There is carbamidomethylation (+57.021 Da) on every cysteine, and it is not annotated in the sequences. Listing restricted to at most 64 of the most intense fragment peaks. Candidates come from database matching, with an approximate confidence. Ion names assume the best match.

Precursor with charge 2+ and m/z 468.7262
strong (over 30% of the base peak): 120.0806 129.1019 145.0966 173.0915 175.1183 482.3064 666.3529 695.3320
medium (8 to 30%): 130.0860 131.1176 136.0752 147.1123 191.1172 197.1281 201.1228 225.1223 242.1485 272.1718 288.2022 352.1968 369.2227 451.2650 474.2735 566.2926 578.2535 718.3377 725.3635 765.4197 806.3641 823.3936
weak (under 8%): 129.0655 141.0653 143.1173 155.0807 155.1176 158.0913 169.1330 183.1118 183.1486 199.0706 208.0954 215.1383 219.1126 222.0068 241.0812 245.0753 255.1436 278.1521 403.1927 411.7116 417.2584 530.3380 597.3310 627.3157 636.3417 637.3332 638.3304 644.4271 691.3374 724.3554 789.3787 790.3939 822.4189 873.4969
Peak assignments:
y1 +K	147.11
y2 +M	278.15
y4 +PV	474.27
y6 +DE	718.34
y7 +A	789.38
b2 +FA	219.11
y1-H2O	129.10
y1-NH3	130.09
a2	191.12
immonium F	120.08
Candidate: FADEPVMK (confidence 0.99)
Modifications: none; Molecular formula: C42H65N9O13S; Monoisotopic mass: 935.4423 Da; Error: -4.7 ppm; Cleavages seen: 5 of 7; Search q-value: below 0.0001; Organism: Mus musculus; Neutral mass: 935.438 Da; Stretches of unproven order: D3-E4, P5-V6
Further peaks fit a co-eluting peptide: IQEDYLR, charge 2, m/z 468.74; its peaks: y1 175.12, b2 242.15, y2 288.20, y3 451.27, y4 566.29, y5 695.33, y6 823.39

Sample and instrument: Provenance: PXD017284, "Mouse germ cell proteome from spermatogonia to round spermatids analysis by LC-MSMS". The sample originates from Mus musculus. Lysis in urea/thiourea/SDS buffer, DTT reduction, IAM alkylation, trypsin digestion; high-pH reversed-phase fractionation into five fractions; Ultimate 3000 nanoLC with Q Exactive HF data-dependent MS/MS. Sample details: material: male germ cells; fraction: fraction 1. The peptides come from proteins digested with trypsin. Fragmentation by HCD; spectra measured on Q Exactive HF.